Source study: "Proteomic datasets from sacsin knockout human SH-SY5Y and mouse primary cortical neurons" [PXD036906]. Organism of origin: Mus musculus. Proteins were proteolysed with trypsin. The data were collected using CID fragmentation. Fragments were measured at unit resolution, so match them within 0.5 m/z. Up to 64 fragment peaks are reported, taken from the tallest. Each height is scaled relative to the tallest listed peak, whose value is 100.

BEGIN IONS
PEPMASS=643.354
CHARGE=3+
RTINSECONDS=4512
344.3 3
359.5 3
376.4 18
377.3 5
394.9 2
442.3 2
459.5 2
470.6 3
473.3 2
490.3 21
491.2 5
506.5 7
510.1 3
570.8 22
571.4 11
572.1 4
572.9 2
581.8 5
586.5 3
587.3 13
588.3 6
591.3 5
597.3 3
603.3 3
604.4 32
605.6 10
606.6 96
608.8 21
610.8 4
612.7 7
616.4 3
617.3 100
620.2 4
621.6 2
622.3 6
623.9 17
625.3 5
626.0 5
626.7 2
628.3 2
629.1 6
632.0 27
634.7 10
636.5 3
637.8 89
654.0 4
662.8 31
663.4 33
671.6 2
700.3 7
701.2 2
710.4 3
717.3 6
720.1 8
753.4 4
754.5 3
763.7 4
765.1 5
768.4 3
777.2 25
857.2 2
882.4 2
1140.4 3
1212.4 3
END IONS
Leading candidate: [TMT6plex]-NPALQEEEALNNK[TMT6plex]
Estimated confidence: near certain
Calculated mass: 1927.0417 Da; Share of listed intensity explained: 42%; Bond coverage: 10 of 12; From protein: CST complex subunit STN1 (Stn1, Q8K2X3); Protein positions: 194-206; Order taken from the database: P2-L4
Ions assigned: 376.4 (y1) | 490.3 (y2) | 604.4 (y3) | 717.3 (y4) | 459.5 (y6++) | 344.3 (b1) | 625.3 (b4) | 753.4 (b5) | 882.4 (b6) | 1140.4 (b8) | 570.8 (b8++) | 606.6 (b9++) | 662.8 (b10++) | 720.1 (b11++) | 777.2 (b12++) | 473.3 (y2-NH3) | 587.3 (y3-NH3) | 377.3 (y1 iso1) | 491.2 (y2 iso1) | 605.6 (y3 iso1)